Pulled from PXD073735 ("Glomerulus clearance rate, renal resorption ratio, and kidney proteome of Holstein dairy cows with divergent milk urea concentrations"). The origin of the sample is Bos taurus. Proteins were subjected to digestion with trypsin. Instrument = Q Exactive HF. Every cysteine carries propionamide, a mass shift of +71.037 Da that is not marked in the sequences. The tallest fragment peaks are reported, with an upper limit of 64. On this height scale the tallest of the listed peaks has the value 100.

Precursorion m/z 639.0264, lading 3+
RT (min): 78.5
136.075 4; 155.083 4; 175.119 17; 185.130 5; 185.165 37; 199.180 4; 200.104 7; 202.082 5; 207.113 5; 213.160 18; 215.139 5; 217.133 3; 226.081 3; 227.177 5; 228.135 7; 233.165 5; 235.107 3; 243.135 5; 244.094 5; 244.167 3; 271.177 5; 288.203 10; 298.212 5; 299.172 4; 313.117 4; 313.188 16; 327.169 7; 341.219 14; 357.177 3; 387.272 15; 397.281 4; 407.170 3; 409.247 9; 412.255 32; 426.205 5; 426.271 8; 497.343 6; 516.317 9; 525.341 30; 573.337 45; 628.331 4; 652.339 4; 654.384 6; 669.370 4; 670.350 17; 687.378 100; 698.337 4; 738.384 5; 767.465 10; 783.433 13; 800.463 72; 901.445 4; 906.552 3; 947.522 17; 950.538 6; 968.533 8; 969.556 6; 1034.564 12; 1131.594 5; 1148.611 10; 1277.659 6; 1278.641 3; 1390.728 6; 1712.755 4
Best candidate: LVQAIIENSFLNGEVIR (0.99)
Mods: none
Calculated mass: 1914.0575 Da
Precursor error: -0.0 ppm
Bonds covered: 15 of 16
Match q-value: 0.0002
From protein: 3-hydroxyacyl-CoA dehydrogenase type-2 (HSD17B10, O02691)
Observed mass: 1914.057 Da
Specificity: one end was not made by the enzyme
Residues whose order the peaks leave open: L1-V2
What each peak is: y1 (175.119), int(AI) (185.130), a2 (185.165), int(II-28) (199.180), int(QA) (200.104), int(NS) (202.082), int(SF-28) (207.113), b2 (213.160), int(IE-28) (215.139), int(EN-18) (226.081), int(II) (227.177), int(VQ) (228.135), int(SF) (235.107), int(IE) (243.135), int(EN) (244.094), y2-17 (271.177), y2 (288.203), int(AII) (298.212), int(VQA) (299.172), int(QAI) (313.188), b3 (341.219), int(IEN) (357.177), y3 (387.272), b4 (412.255), int(QAII) (426.271), a5 (497.343), y4 (516.317), b5 (525.341), y5 (573.337), y6-18 (669.370), y6-17 (670.350), y6 (687.378), b7 (767.465), y7-17 (783.433), y7 (800.463), y8 (947.522), b9-18 (950.538), b9 (968.533), y9 (1034.564), y10 (1148.611), y11 (1277.659), y12 (1390.728)